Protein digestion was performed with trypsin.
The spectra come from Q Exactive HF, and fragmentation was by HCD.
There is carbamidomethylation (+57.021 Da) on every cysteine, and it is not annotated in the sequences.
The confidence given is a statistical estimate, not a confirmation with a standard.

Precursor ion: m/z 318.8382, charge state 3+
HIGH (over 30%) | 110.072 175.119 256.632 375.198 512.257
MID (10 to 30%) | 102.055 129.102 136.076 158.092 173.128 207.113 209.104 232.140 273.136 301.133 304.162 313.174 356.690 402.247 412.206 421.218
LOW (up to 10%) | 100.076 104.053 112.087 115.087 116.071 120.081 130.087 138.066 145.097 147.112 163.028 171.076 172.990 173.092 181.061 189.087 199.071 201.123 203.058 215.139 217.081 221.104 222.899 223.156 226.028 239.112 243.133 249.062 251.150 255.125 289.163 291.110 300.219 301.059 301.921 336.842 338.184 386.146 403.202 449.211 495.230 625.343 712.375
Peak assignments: 175.12 = y1, 304.16 = y2, 375.20 = y3, 512.26 = y4, 256.63 = y4 2+, 625.34 = y5, 313.17 = y5 2+, 712.38 = y6, 356.69 = y6 2+, 243.13 = b2, 158.09 = y1-NH3, 495.23 = y4-NH3, 412.21 = y7-H2O 2+, 215.14 = a2, 173.13 = SL-CO internal, 189.09 = ES-CO internal, 199.07 = ES-H2O internal, 201.12 = SL internal, 209.10 = HA internal, 217.08 = ES internal, 223.16 = LH-CO internal, 251.15 = LH internal, 338.18 = SLH internal, 102.06 = imm E, 110.07 = imm H, 112.09 = imm R-NH3
Proposed peptide: IESLHAER
Est. probability: 99%
Modified residues: none; Error: -0.3 ppm; Matched intensity: 65%; Bond coverage: 6 of 7; Measured neutral mass: 953.493 Da; Order not fixed by the main ion series: I1-E2